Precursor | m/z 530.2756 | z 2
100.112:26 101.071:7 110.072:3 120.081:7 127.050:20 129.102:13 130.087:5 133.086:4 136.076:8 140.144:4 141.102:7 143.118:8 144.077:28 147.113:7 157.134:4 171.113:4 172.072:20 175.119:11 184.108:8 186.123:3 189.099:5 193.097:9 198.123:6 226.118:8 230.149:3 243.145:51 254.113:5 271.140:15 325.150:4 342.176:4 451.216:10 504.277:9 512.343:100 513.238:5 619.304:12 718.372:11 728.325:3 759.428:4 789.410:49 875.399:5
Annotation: 243.145 = a2, 789.410 = y7, 144.077 = a1, 172.072 = b1, 271.140 = b2, 619.304 = y5, 175.119 = y1, 718.372 = y6, 504.277 = y4, 143.118 = internal VA-CO, 254.113 = b2-NH3, 171.113 = internal VA, 325.150 = b3-NH3, 342.176 = b3
ID: (+57.02)-NVAVDELSR
P(correct): 0.80
Also possible: anything else (prob. 0.20)
Precursor neutral mass: 1058.537 Da

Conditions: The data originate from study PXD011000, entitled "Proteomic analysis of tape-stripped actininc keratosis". Sample: Homo sapiens. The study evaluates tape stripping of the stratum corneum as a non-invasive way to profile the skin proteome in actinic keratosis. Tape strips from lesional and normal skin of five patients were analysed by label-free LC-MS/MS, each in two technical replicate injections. The digesting enzyme was trypsin. Fragmentation by HCD; spectra measured on Q Exactive.